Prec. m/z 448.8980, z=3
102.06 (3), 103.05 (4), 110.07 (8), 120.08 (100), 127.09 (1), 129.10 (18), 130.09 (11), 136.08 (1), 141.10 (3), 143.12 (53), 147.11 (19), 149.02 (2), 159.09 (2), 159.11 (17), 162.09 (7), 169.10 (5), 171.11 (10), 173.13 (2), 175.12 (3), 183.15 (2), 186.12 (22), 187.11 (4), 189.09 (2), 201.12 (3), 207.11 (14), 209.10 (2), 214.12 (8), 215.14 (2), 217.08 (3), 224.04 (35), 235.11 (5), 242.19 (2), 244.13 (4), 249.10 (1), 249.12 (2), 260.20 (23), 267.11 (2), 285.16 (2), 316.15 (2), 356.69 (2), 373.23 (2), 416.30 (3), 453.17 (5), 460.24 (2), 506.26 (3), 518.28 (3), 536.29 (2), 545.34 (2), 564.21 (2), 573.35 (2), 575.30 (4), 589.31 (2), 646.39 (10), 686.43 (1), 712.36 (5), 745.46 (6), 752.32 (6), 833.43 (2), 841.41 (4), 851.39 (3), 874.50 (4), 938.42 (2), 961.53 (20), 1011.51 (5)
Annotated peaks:
mz,ion
147.11,y1
260.20,y2
575.30,y5
712.36,y6
356.69,y6 2+
1011.51,y9
506.26,y9 2+
235.11,b2
129.10,y1-H2O
130.09,y1-NH3
242.19,y2-H2O
207.11,a2
244.13,int. SVG
453.17,int. HAED
102.06,E immonium
110.07,H immonium
120.08,F immonium
Best candidate: FSVGIEHAEDLK - confident
Molecular formula: C60H93N15O20 | Calculated monoisotopic mass: 1343.6721 Da | Precursor mass error: +0.0 ppm | Intensity explained: 45% | Backbone bonds with an ion: 6 of 11 | Species: Bacillus subtilis | Neutral mass: 1343.672 Da

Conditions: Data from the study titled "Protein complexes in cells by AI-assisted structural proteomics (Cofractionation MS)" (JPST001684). The sample under study is from Bacillus subtilis subsp. subtilis str. 168. Protein digestion was performed with trypsin. The experiment used Q Exactive as its mass spectrometer.